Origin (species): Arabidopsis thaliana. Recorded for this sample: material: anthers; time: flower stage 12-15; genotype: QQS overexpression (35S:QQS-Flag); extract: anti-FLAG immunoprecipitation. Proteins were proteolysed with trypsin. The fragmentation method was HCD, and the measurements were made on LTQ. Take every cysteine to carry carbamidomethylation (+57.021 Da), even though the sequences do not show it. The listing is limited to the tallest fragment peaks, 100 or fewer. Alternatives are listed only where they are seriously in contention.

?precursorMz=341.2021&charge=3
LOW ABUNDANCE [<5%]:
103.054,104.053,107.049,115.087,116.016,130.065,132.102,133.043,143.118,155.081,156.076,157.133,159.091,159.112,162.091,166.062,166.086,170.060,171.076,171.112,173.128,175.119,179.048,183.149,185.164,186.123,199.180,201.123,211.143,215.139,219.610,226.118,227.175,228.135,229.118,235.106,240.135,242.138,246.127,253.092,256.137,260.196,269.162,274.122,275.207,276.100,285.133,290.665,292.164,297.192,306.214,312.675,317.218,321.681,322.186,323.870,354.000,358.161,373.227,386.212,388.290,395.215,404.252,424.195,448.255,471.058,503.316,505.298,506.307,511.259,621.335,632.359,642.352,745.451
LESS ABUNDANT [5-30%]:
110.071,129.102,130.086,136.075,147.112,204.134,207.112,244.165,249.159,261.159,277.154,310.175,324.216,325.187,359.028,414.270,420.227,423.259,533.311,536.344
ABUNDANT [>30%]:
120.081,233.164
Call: YLELDKLK
ID confidence: 0.60
Measured neutral mass: 1020.584 Da
Labelled peaks:
129.102,y1-H2O+
130.086,y1-NH3+
136.075,imm(Y)
147.112,y1+
249.159,a2+
260.196,y2+
277.154,b2+
373.227,y6++
388.290,y3+
503.316,y4+
745.451,y6+